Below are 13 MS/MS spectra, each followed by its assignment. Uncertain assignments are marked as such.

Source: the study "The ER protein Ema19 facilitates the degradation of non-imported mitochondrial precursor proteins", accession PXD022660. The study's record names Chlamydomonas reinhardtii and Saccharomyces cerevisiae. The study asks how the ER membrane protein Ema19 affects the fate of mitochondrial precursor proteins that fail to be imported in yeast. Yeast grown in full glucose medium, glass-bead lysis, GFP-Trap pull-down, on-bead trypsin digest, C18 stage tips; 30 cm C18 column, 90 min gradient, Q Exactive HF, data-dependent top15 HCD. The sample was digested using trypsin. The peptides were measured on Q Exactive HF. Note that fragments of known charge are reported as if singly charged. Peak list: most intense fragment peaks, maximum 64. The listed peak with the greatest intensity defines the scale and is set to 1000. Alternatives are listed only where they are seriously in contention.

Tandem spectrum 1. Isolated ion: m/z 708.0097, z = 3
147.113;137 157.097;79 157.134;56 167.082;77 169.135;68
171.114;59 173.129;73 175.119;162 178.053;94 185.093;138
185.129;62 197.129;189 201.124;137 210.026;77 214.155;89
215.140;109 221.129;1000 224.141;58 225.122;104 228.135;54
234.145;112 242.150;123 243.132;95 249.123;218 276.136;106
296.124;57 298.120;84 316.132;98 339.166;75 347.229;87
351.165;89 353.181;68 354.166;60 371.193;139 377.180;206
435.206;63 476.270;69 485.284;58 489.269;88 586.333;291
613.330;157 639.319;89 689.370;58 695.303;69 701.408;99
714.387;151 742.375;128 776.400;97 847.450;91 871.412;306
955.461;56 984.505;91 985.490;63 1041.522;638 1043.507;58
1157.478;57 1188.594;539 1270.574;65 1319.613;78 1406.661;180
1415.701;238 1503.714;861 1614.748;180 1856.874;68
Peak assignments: y1 = 147.113 | y2 = 234.145 | y3 = 347.229 | y4 = 476.270 | y5 = 613.330 | y6 = 742.375 | y7 = 871.412 | y8 = 984.505 | y9 = 1041.522 | y10 = 1188.594 | y12 = 1406.661 | y13 = 1503.714 | b2 = 249.123 | b3 = 377.180 | y14-H2O = 1614.748 | y16-NH3 = 1856.874 | a2 = 221.129 | PS-CO internal = 157.097 | PS-H2O internal = 167.082 | GL internal = 171.114 | LS-CO internal = 173.129 | PS internal = 185.093 | LS internal = 201.124 | QL-CO internal = 214.155 | LE-CO internal = 215.140 | LE-H2O internal = 225.122 | QL internal = 242.150 | LE internal = 243.132 | FQ internal = 276.136 | PSM-H2O internal = 298.120 | PSM internal = 316.132 | QLE-H2O internal = 353.181 | QLE internal = 371.193
Likeliest peptide: TFQLEPSMFGLEEHELSK - 99%
Elemental formula: C95H144N22O31S
Precursor error: -0.7 ppm
Protein match: Anthranilate phosphoribosyltransferase (TRP4, P07285)
Residues whose order the peaks leave open: T1-F2, L4-E5, S7-M8

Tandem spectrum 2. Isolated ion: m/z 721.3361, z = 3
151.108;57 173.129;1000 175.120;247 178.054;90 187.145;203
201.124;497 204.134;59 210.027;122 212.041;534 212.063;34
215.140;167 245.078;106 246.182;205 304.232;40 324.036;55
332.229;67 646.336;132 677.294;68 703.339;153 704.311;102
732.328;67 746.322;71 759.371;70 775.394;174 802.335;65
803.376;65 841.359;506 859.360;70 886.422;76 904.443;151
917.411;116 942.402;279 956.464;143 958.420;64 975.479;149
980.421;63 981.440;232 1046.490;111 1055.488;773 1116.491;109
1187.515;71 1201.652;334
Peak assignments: y3 = 332.229 | y7 = 775.394 | y8 = 904.443 | y9 = 975.479 | y18 2+ = 981.440 | b2 = 201.124 | b10 = 1116.491 | b11 = 1187.515 | y8-H2O = 886.422 | a2 = 173.129
Likeliest peptide: SLEGNNRESEAAEEANEGKK - 90%
Elemental formula: C85H140N28O38
Precursor error: -0.9 ppm
Protein match: Ubiquitin fusion degradation protein 4 (UFD4, P33202)
Residues whose order the peaks leave open: S1-L2, E3-E10, E14-E17, G18-K20

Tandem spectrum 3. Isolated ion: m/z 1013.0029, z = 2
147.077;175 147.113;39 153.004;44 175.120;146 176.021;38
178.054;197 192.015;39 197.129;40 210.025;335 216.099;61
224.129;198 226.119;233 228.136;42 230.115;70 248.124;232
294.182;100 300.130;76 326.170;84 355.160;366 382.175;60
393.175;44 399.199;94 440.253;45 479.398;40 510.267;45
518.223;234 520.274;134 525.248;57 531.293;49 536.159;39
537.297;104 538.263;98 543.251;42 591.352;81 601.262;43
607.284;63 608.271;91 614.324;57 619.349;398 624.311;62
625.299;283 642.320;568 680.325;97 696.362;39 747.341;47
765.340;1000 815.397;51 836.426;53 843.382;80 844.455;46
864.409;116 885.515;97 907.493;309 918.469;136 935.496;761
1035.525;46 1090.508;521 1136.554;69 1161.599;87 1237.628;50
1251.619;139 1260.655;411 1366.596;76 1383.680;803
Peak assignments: y1 = 147.077 | y2 = 248.124 | y6 = 765.340 | y7 = 864.409 | y9 = 1090.508 | y12 = 1383.680 | b5 = 543.251 | b6 = 642.320 | b8 = 836.426 | b9 = 935.496 | b11 = 1161.599 | b12 = 1260.655 | y2-H2O = 230.115 | y3-H2O = 393.175 | y6-H2O = 747.341 | b2-H2O = 226.119 | b5-H2O = 525.248 | b6-H2O = 624.311 | b6-NH3 = 625.299 | b9-NH3 = 918.469 | a6 = 614.324 | VP internal = 197.129 | QV internal = 228.136 | VPP internal = 294.182 | NGQ internal = 300.130 | VPE internal = 326.170 | PQE internal = 355.160 | NGQV internal = 399.199 | PQEY internal = 518.223 | PPVPE internal = 520.274 | PPVPEV internal = 619.349 | PEVPQE internal = 680.325
Likeliest peptide: DKNGQVPPVPEVPQEYTQ - 90%
Elemental formula: C89H137N23O31
Precursor error: +3.0 ppm
Protein match: Tricalbin-3 (TCB3, Q03640)
Residues whose order the peaks leave open: D1-Q5, P10-E11, P13-Y16

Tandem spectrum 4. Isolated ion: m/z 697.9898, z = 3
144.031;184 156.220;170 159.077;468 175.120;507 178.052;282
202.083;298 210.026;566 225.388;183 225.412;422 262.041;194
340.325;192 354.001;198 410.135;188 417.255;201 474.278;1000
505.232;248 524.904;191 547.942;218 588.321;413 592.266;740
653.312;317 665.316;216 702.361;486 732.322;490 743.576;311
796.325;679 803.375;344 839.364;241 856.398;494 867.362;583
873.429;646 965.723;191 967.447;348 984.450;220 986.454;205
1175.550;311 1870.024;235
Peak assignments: y4 = 417.255 | y5 = 474.278 | y6 = 588.321 | y7 = 702.361 | y9 = 873.429 | y12 = 1175.550 | y19 2+ = 967.447 | b2 = 159.077 | y9-NH3 = 856.398
Likeliest peptide: ASNSSVHSFSSQGNNNGGGRK - 90%
Elemental formula: C82H130N32O33
Precursor error: -0.1 ppm
Protein match: Protein SSD1 (SSD1, P24276)
Residues whose order the peaks leave open: A1-S2, N3-F9, S10-Q12, G13-N14, G18-K21

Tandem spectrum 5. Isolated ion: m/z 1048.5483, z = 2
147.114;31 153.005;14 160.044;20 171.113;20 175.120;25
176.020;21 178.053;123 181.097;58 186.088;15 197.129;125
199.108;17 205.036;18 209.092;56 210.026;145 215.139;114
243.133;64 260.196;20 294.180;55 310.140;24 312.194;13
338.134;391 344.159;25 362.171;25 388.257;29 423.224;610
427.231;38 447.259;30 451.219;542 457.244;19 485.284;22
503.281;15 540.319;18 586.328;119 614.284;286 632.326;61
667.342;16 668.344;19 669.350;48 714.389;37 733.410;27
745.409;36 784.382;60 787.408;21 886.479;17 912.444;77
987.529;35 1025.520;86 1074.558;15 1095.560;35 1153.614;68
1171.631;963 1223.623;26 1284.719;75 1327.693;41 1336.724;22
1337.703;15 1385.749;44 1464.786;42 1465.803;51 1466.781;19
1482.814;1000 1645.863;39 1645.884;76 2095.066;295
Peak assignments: y1 = 147.114 | y2 = 260.196 | y3 = 388.257 | y4 = 503.281 | y5 = 632.326 | y6 = 745.409 | y8 = 987.529 | y9 = 1074.558 | y10 = 1171.631 | y10 2+ = 586.328 | y11 = 1284.719 | y12 = 1385.749 | y13 = 1482.814 | y14 = 1645.884 | b2 = 209.092 | b3 = 338.134 | b4 = 451.219 | b5 = 614.284 | b13 = 1464.786 | y10-H2O = 1153.614 | y13-NH3 = 1465.803 | y13-NH3 2+ = 733.410 | b12-H2O 2+ = 667.342 | a2 = 181.097 | a3 = 310.140 | a4 = 423.224 | PT-CO internal = 171.113 | TI-H2O internal = 197.129 | PT internal = 199.108 | TI internal = 215.139 | EI internal = 243.133 | PTI-H2O internal = 294.180 | PTI internal = 312.194 | YPT-H2O internal = 344.159 | YPT internal = 362.171 | PSNK internal = 427.231
Likeliest peptide: [Gln->pyro-Glu]-QPEIYPTIPSNKIEDQLK - 99%
Elemental formula: C95H150N22O31
Precursor error: -0.8 ppm
Protein match: Translocation protein SEC62 (SEC62, P21825)
Residues whose order the peaks leave open: Q1-P2, N11-K12

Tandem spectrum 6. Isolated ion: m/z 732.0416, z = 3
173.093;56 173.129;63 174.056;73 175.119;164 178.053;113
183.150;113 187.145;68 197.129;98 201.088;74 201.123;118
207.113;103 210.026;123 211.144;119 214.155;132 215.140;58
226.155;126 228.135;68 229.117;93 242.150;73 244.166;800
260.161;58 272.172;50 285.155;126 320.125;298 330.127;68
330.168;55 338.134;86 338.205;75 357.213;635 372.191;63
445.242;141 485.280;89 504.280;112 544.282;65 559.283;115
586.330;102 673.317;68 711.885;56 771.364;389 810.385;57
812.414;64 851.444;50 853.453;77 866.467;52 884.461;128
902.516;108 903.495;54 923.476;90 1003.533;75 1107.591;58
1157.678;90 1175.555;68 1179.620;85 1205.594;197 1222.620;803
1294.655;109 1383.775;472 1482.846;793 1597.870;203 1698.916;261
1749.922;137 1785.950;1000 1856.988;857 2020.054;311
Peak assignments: y1 = 175.119 | y7 = 902.516 | y9 = 1157.678 | y11 = 1383.775 | y12 = 1482.846 | y13 = 1597.870 | y14 = 1698.916 | y15 = 1785.950 | y16 = 1856.988 | y17 = 2020.054 | b3 = 338.134 | b3-H2O = 320.125 | VP internal = 197.129 | LQ-CO internal = 214.155 | LQ internal = 242.150
Likeliest peptide: SSYASTDVPERVPEFILQR - 99%
Elemental formula: C97H152N26O32
Precursor error: -1.7 ppm
Protein match: Chitin synthase 1 (CHS1, P08004)
Residues whose order the peaks leave open: P9-E10, R11-V12, P13-Q18

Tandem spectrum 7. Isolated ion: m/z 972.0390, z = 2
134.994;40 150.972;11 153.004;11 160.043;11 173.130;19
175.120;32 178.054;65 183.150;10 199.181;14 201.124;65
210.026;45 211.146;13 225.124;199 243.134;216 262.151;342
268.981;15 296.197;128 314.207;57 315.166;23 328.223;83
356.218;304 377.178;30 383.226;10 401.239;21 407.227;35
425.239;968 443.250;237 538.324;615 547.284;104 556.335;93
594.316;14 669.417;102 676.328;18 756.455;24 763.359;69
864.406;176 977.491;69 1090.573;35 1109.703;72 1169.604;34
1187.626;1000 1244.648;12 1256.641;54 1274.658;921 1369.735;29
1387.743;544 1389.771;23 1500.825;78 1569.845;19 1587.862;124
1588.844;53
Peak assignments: y1 = 175.120 | y2 = 262.151 | y3 = 377.178 | y5 = 547.284 | y6 = 676.328 | y7 = 763.359 | y8 = 864.406 | y9 = 977.491 | y10 = 1090.573 | y11 = 1187.626 | y11 2+ = 594.316 | y12 = 1274.658 | y13 = 1387.743 | y14 = 1500.825 | y15 = 1587.862 | b2 = 243.134 | b3 = 356.218 | b4 = 443.250 | b5 = 556.335 | b6 = 669.417 | b7 = 756.455 | y12-H2O = 1256.641 | y13-H2O = 1369.735 | y15-H2O = 1569.845 | b2-H2O = 225.124 | b4-H2O = 425.239 | b5-H2O = 538.324 | a3 = 328.223 | IS-CO internal = 173.130 | PL-CO internal = 183.150 | IS internal = 201.124 | PL internal = 211.146 | LIS-H2O internal = 296.197 | LIS internal = 314.207 | SILS internal = 401.239
Likeliest peptide: [Acetyl]-SLISILSPLITSEGLDSR - 99%
Elemental formula: C85H147N21O30
Precursor error: +0.6 ppm
Protein match: Membrane-bound O-acyltransferase GUP1 (GUP1, P53154)
Residues whose order the peaks leave open: S1-L2, G14-L15

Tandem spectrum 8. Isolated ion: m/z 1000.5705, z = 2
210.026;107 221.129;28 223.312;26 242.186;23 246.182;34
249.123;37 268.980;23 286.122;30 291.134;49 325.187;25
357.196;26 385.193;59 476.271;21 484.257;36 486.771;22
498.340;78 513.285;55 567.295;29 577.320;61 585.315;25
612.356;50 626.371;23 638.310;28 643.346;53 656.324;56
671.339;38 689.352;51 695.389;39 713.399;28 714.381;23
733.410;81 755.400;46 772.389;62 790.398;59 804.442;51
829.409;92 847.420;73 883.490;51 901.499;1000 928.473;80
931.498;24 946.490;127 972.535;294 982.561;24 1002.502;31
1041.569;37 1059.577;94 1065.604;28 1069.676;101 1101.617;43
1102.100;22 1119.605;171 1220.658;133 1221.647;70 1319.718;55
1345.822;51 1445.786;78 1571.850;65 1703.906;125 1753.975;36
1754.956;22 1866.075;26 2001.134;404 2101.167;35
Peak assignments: -
Likeliest peptide: unassigned

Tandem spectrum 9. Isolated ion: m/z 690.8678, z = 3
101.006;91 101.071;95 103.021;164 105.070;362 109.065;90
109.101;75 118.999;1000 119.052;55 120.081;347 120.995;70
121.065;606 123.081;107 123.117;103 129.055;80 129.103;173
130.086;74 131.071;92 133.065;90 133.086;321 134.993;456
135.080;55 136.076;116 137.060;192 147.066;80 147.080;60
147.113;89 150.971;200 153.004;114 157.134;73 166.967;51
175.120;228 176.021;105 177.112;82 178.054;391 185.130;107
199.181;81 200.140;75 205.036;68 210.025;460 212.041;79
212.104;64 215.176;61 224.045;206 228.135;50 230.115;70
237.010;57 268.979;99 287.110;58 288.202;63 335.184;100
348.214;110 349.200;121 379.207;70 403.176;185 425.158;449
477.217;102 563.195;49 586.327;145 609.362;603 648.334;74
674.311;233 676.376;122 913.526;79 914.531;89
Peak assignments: -
Likeliest peptide: no confident match

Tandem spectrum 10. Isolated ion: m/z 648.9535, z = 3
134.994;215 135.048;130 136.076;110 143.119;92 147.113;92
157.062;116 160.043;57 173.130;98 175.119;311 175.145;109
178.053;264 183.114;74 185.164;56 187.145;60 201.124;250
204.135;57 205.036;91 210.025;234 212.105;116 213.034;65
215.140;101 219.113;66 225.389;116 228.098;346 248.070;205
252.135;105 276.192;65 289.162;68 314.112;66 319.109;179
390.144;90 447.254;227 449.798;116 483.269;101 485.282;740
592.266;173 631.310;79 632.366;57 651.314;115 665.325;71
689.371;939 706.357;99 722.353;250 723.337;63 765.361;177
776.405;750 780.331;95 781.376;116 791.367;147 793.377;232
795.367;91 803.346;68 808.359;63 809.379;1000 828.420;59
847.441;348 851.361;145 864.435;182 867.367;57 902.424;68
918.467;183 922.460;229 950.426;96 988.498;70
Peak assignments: -
Likeliest peptide: none found

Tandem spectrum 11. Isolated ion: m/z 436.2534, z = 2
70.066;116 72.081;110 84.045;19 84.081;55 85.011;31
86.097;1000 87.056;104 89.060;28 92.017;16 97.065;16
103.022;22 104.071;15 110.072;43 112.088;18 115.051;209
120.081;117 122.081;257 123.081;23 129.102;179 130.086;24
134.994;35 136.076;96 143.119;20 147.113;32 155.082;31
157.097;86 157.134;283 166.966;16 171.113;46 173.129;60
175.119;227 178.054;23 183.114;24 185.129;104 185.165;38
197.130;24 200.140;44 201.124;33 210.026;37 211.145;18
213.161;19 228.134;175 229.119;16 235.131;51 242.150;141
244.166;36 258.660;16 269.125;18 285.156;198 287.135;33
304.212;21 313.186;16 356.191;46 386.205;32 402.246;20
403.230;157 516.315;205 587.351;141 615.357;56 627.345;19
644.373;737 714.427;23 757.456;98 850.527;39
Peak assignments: y1 = 175.119 | y4 = 516.315 | y4 2+ = 258.660 | y5 = 587.351 | y6 = 644.373 | y7 = 757.456 | b2 = 115.051 | b3 = 228.134 | b4 = 285.156 | b5 = 356.191 | y6-NH3 = 627.345 | a2 = 87.056 | a3 = 200.140 | GL-CO internal = 143.119 | GL internal = 171.113 | VE-CO internal = 201.124 | VE internal = 229.119 | LGA internal = 242.150 | imm. V = 72.081 | imm. E-H2O = 84.045 | imm. L/I = 86.097 | imm. R-NH3 = 112.088
Likeliest peptide: GGLGAVELR - 70%

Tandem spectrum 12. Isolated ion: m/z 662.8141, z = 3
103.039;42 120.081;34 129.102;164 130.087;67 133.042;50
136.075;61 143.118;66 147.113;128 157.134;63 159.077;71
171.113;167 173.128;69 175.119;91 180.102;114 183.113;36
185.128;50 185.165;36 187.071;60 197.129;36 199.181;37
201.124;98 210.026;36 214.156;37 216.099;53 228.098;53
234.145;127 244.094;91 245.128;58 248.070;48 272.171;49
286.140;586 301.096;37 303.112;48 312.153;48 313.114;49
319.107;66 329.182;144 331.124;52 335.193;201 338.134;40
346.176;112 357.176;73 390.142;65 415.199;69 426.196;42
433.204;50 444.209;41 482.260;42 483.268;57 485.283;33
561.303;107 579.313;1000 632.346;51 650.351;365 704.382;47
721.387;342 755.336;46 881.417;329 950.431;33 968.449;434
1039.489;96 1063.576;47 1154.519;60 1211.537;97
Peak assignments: -
Likeliest peptide: not identified

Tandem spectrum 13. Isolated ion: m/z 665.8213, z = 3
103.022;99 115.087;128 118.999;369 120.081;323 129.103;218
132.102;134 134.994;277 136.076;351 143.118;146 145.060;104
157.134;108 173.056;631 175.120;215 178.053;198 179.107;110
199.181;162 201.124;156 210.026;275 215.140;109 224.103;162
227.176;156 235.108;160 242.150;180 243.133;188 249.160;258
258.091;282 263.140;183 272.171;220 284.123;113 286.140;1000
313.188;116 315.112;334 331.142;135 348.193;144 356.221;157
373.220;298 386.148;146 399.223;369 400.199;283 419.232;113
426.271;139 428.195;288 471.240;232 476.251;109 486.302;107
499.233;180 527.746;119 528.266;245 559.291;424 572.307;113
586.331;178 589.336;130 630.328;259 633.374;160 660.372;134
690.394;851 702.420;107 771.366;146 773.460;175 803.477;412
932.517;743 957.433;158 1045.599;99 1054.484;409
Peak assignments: -
Likeliest peptide: unknown